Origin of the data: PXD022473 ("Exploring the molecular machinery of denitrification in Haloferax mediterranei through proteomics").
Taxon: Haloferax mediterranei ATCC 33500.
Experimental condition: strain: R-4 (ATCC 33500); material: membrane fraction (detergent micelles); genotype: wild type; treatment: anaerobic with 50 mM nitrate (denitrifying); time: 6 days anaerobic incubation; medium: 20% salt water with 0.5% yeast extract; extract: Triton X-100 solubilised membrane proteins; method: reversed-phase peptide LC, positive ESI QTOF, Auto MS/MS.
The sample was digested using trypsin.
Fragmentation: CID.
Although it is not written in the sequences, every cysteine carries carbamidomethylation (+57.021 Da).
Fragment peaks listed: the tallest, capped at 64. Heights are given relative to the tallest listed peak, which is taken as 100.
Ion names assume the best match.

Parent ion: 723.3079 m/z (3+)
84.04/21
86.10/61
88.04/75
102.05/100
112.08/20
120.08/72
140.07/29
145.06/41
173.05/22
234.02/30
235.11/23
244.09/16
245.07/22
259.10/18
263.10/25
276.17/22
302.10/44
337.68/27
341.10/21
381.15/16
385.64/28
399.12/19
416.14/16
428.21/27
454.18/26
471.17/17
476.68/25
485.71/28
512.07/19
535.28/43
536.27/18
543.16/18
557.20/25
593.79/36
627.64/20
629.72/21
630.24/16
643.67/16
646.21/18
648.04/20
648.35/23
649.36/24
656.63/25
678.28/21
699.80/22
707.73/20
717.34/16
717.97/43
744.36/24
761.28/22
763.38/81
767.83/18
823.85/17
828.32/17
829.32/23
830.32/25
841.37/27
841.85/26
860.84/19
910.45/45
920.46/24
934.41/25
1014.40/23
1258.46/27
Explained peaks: y5 (535.28); y6 (648.35); y7 (763.38); y8 (910.45); y14 2+ (767.83); y15 2+ (841.37); b2 (173.05); b3 (302.10); b4 (416.14); b10 (1014.40); b12 (1258.46); b12 2+ (629.72); b16 2+ (860.84); b4-NH3 (399.12); a1 (88.04); a2 (145.06); DGA internal (244.09); Imm-E-H2O (84.04); Imm-L/I (86.10); Imm-E (102.05); Imm-F (120.08)
Possible identities:
- DGENAFHDGADEFDLSETAK, 0.99
Elemental formula: C91H130N24O38; Calculated mass: 2166.8978 Da; Cleavages seen: 11 of 19; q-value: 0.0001; From protein: Glutamine synthetase 3 (glnA3, I3R176); Position in protein: 264-283; Organism: Haloferax mediterranei; Observed mass: 2166.902 Da; Residues whose order the peaks leave open: D1-G2, H7-A10, D11-E12, E17-K20